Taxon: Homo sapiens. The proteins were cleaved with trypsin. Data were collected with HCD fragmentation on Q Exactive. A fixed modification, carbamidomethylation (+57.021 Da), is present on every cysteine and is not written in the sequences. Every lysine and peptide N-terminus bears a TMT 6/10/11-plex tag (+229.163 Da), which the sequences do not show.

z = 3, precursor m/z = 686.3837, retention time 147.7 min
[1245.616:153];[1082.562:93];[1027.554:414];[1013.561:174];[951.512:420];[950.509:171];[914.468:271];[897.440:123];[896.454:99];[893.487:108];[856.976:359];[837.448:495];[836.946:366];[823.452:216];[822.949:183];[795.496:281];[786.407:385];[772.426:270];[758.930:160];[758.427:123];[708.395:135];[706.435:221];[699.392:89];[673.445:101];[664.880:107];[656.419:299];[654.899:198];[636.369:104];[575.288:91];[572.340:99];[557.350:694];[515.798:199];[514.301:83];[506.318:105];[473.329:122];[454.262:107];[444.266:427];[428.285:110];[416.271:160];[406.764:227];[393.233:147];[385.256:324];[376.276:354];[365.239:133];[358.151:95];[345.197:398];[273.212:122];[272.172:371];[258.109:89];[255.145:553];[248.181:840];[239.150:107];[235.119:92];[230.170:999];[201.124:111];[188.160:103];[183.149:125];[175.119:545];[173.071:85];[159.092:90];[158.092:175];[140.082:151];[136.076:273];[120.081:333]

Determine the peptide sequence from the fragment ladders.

Charge 3+ and m/z 686.3837 put the neutral mass of the precursor at 2056.129 Da.

In the y series, reading runs from the C-terminus and begins at water plus a proton (19.018):
y1 175.119: +156.101 = R
y2 272.172: +97.053 = P
y3 385.256: +113.084 = L/I
y4 514.301: +129.045 = E
y 786.407: +272.106 = an unresolved gap
y 914.468: +128.061 = Q
y 1027.554: +113.086 = L/I
y 1245.616: +218.062 = a gap (could be A + M(+15.99), or M + S, in either order)
The gap from the last y ion to the whole peptide (MH+) is 811.52, which corresponds to an unresolved gap

With a proton (1.007) as the starting point, the b ladder from the N-terminus reads:
b1 345.197: +344.190 = D with the terminal +229.16
b2 444.266: +99.069 = V
b3 557.350: +113.084 = L/I
b4 656.419: +99.069 = V

Given the precursor mass, the b ion at 656.419 and the y ion at 1245.616 break bonds that are 156.11 apart: R

These singly charged ions give only part of the sequence: DVLVR{218.062}LQ{272.106}ELPR. Each L may be isoleucine.

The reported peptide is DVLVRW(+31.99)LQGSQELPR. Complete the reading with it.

- W(+31.99): calculated 218.069, observed 218.062
- GSQ: calculated 272.112, observed 272.106
Whole peptide: calculated 2056.127 Da, measured 2056.129.

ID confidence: probable
Fragment annotation: [(175.119, "y1+"), (272.172, "y2+"), (385.256, "y3+"), (514.301, "y4+"), (786.407, "y7+"), (914.468, "y8+"), (1027.554, "y9+"), (1245.616, "y10+"), (856.976, "y14++"), (345.197, "b1+"), (444.266, "b2+"), (557.350, "b3+"), (656.419, "b4+"), (406.764, "b5++"), (515.798, "b6++"), (572.340, "b7++"), (636.369, "b8++"), (664.880, "b9++"), (708.395, "b10++"), (772.426, "b11++"), (836.946, "b12++"), (893.487, "b13++"), (158.092, "y1-NH3+"), (255.145, "y2-NH3+"), (896.454, "y8-H2O+"), (897.440, "y8-NH3+"), (795.496, "b5-NH3+"), (1013.561, "b6-NH3+"), (699.392, "b10-H2O++"), (416.271, "a2+"), (258.109, "int(QE)"), (159.092, "immonium W"), (230.170, "whole tag"), (837.448, "b12++ iso1")]